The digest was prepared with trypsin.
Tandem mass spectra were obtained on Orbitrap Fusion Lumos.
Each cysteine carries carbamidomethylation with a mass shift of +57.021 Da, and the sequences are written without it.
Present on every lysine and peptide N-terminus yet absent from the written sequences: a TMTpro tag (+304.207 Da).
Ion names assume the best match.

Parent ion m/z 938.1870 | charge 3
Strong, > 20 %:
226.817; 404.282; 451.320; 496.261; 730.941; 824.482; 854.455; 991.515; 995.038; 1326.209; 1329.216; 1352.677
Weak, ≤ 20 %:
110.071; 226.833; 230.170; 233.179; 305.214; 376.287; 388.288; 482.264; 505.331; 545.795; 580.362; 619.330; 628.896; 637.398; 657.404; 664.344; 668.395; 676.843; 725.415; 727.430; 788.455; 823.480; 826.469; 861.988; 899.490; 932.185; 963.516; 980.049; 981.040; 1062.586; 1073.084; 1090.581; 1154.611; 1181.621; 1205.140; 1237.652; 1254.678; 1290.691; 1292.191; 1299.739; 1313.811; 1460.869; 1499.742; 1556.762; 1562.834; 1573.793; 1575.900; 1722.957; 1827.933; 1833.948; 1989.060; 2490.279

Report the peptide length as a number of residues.
It has 16 residues.

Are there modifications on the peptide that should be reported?
None.

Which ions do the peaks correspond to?
y1 +K (451.320), y2 +E (580.362), y3 +F (727.430), y4 +P (824.482), y5²⁺ +K (628.896), y6 +G (1313.811), y6²⁺ (657.404), y7 +F (1460.869), y7²⁺ (730.941), y8 +D (1575.900), y8²⁺ (788.455), y9 +F (1722.957), y9²⁺ (861.988), y11²⁺ +HV (980.049), y13²⁺ +GE (1073.084), y14²⁺ +Y (1154.611), y15²⁺ +T (1205.140), b1 +V (404.282), b2 +T (505.331), b3 +Y (668.395), b4 +G (725.415), b5 +E (854.455), b6 +H (991.515), b6²⁺ (496.261), b7 +V (1090.581), b7²⁺ (545.795), b8 +F (1237.652), b8²⁺ (619.330), b9 +D (1352.677), b9²⁺ (676.843), b10 +F (1499.742), b11 +G (1556.762), b12 +K (1989.060), b12²⁺ (995.038), b15²⁺ +PFE (1181.621), a1 (376.287), a6 (963.516), a7 (1062.586), p-H2O³⁺ (932.185), internal FGK (637.398), Imm-H (110.071), tag ion (305.214)

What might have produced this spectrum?
VTYGEHVFDFGKPFEK
Confidence: 99%

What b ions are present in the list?
b1, b2, b3, b4, b5, b6, b7, b8, b9, b10, b11, b12 and b15.

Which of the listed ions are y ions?
y1, y2, y3, y4, y5, y6, y7, y8, y9, y11, y13, y14 and y15.